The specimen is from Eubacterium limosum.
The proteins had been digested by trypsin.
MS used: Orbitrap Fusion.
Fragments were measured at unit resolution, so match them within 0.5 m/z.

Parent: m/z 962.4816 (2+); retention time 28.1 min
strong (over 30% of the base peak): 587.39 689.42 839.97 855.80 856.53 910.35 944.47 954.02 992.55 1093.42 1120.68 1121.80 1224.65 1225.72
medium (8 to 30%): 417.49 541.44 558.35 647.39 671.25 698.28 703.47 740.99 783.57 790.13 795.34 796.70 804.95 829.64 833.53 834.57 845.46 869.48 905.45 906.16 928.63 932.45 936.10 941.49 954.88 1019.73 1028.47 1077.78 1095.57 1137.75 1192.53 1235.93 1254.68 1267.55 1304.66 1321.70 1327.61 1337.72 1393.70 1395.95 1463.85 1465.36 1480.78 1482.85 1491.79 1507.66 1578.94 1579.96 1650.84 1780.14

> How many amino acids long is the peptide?
Its length is 17 residues.

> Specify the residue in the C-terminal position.
Lysine (K)

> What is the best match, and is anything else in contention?
1. DVTQNMDKYELGIAAQK | high

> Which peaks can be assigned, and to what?
558.35: b(5)+
587.39: y(6)+
671.25: b(6)-H2O+
689.42: b(6)+
740.99: y(13)++
790.13: b(14)++
804.95: y(14)++
829.64: y(8)+
855.80: y(15)++
932.45: b(8)+
992.55: y(9)+
1095.57: b(9)+
1120.68: y(10)+
1224.65: b(10)+
1337.72: b(11)+
1480.78: y(13)+
1507.66: b(13)+

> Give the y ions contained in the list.
y6, y8, y9, y10, y13, y14 and y15.